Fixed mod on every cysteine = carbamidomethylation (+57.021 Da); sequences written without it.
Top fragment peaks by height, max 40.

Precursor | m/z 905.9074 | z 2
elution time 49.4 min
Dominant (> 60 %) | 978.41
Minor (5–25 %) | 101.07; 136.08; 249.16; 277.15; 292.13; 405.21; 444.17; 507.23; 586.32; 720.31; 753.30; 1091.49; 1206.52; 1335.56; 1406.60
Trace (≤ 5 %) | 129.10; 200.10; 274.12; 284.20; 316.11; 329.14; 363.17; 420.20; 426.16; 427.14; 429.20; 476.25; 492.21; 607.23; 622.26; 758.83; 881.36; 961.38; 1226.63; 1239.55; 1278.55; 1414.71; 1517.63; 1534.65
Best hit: IYQAEDIPQMDSGMGR [99%]
PTMs: none; Chemical formula: C75H119N21O27S2; Precursor error: -1.3 ppm; Matched intensity: 88%; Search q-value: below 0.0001; Source protein: Myoferlin-like isoform X1 (LOC116291256, A0A6P8HCV5); Location: 387-402; Neutral mass: 1809.800 Da
Annotated peaks: [(420.20, "y4"), (507.23, "y5"), (622.26, "y6"), (753.30, "y7"), (881.36, "y8"), (978.41, "y9"), (1091.49, "y10"), (1206.52, "y11"), (1335.56, "y12"), (1406.60, "y13"), (1534.65, "y14"), (277.15, "b2"), (405.21, "b3"), (476.25, "b4"), (720.31, "b6"), (961.38, "y9-NH3"), (1517.63, "y14-NH3"), (758.83, "y14-H2O^2"), (249.16, "a2"), (200.10, "internal QA"), (292.13, "internal YQ"), (316.11, "internal AED"), (329.14, "internal QAE"), (363.17, "internal YQA"), (429.20, "internal AEDI"), (444.17, "internal QAED"), (492.21, "internal YQAE"), (101.07, "immonium Q"), (136.08, "immonium Y")]

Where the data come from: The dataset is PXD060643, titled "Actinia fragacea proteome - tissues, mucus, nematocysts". Organism: Actinia fragacea. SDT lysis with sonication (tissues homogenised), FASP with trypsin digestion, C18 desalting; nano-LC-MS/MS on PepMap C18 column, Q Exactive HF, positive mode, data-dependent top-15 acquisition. Recorded for this sample: material: nematocysts; extract: SDT buffer protein extract, trypsin digest. Digested with trypsin. Acquired on Q Exactive HF.